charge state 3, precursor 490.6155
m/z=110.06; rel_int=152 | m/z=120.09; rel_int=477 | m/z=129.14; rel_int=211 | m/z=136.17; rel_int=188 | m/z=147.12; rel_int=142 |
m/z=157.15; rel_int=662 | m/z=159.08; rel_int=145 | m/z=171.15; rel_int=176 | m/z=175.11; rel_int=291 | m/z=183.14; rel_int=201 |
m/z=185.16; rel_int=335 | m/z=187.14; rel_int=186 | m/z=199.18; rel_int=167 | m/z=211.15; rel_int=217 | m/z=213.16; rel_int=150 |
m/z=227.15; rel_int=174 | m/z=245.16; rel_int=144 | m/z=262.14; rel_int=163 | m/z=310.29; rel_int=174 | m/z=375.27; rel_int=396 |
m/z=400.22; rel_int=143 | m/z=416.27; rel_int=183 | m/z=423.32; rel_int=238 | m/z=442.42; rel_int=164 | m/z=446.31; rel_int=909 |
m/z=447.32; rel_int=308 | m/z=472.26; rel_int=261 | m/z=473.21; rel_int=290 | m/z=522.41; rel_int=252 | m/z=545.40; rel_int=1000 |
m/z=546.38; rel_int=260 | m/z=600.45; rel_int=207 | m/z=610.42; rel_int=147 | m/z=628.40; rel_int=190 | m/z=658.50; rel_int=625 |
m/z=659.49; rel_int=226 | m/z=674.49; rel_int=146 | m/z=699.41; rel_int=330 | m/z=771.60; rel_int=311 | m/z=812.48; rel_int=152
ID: AIDAGGDVLLVALSR
ID confidence: 0.99
Lower-ranked matches: nothing close
Mods: none; Elemental formula: C64H112N18O21; Mass error: -0.2 ppm; Share of listed intensity explained: 58%; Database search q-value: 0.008; From protein: Uncharacterized protein (TGME49_240510, S8GFU2); Species: Toxoplasma gondii; Precursor neutral mass: 1468.825 Da; Stretches of unproven order: A1-I2, D3-D7
Identified fragments: 175.11 y1 | 262.14 y2 | 375.27 y3 | 446.31 y4 | 545.40 y5 | 658.50 y6 | 771.60 y7 | 185.16 b2 | 600.45 b7 | 699.41 b8 | 812.48 b9 | 245.16 y2-NH3 | 400.22 a5 | 157.15 a2 or y1-H2O | 447.32 y4 isotope | 546.38 y5 isotope | 659.49 y6 isotope

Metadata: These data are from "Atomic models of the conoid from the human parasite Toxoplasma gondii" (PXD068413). In terms of species, the sample is from Toxoplasma gondii. For digestion, trypsin was used. Data acquired on Orbitrap Eclipse. Fragment masses are of low resolution, good to about 0.5 m/z.